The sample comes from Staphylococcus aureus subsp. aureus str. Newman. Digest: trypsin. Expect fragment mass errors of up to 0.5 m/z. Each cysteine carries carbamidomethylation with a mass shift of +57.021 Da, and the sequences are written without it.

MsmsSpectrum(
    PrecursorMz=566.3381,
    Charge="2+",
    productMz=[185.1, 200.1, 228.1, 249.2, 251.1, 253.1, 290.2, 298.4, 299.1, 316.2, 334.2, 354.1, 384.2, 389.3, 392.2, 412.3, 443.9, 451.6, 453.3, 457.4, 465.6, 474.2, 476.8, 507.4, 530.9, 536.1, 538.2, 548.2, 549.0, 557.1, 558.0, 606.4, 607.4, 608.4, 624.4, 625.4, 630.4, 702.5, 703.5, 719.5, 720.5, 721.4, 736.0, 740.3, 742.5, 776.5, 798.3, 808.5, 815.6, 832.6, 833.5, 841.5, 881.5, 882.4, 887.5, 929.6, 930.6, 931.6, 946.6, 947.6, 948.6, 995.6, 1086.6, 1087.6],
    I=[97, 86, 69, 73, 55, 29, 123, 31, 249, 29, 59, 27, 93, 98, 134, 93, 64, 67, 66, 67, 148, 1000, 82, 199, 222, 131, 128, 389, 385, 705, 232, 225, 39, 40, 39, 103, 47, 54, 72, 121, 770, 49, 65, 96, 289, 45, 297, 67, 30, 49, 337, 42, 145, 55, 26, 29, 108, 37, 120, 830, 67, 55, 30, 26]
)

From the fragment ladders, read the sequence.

Charge 2+ and m/z 566.3381 put the neutral mass of the precursor at 1130.662 Da.

We read the y series from the C-terminus, starting from water plus a proton (19.018):
y? 392.2: +373.2 = a stretch that the mass alone does not identify
y? 507.4: +115.2 = D
y? 606.4: +99.0 = V
y? 720.5: +114.1 = N
y? 833.5: +113.0 = L/I
y? 947.6: +114.1 = N
From the last y ion to the whole peptide (MH+): 184.1 = a gap that fits A + L/I, or P + S (order open)

Series: b; read from: N-terminus; start: a proton (1.007):
b2 185.1: +184.1 = a gap that fits A + L/I, or P + S (order open)
b3 299.1: +114.0 = N
b4 412.3: +113.2 = L/I
b6 625.4: +213.1 = a gap that fits G + R, or N + V (order open)
b7 740.3: +114.9 = D
b8 841.5: +101.2 = T
From the final b ion to the whole peptide (MH+ minus water): 272.2 = a stretch that the mass alone does not identify

That gives <gap 184.1>NLNVDT<gap 272.2>; these steps do not settle the rest. L is written for L/I.

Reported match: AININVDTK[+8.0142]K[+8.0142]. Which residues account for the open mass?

184.1: AI, 184.121 by calculation
272.2: K[+8.0142]K[+8.0142], 272.218 by calculation
Total: 1130.663 Da calculated, 1130.662 Da from the precursor.

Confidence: 0.99
Peak identities: 474.2 y8^2+; 947.6 y8; 720.5 y6; 557.1 prec-18^2+; 833.5 y7; 299.1 b3; 606.4 y5; 530.9 y9^2+; 507.4 y4; 392.2 y3; 930.6 y8-17; 625.4 b6; 185.1 b2; 740.3 b7; 412.3 b4; 384.2 a4; 703.5 y6-17; 948.6 y8 13C; 702.5 y6-18; 721.4 y6 13C; 841.5 b8; 608.4 b6-17; 931.6 y8-17 13C; 815.6 y7-18; 929.6 y8-18